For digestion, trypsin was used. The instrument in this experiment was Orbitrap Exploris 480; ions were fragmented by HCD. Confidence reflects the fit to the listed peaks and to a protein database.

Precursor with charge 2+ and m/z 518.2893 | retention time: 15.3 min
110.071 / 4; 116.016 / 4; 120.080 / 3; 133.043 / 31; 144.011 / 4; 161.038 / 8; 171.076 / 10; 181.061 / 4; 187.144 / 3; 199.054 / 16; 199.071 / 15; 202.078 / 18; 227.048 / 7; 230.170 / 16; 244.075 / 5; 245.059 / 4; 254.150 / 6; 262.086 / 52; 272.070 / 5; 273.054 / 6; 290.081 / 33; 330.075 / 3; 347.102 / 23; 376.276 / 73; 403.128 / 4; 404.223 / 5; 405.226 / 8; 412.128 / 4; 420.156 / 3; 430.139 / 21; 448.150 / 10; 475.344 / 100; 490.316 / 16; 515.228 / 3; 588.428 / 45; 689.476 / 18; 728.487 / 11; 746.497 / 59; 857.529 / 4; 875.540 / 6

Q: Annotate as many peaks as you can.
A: 376.28 y(1), 475.34 y(2), 588.43 y(3), 689.48 y(4), 746.50 y(5), 875.54 y(6), 290.08 b(2), 347.10 b(3), 448.15 b(4), 728.49 y(5)-H2O, 857.53 y(6)-H2O, 272.07 b(2)-H2O, 430.14 b(4)-H2O, 133.04 a(1), 262.09 a(2), 420.16 a(4), 230.17 cleaved tag

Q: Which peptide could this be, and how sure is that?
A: C[Carbamidomethyl]EGTIVK[TMT6plex]
Est. probability: 0.99

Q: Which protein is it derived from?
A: RNA ligase (ATP) (EU348_14590, A0A411DPP0, Chryseobacterium indologenes), residues 200 to 206 (not unique: other genes encoding it, 2).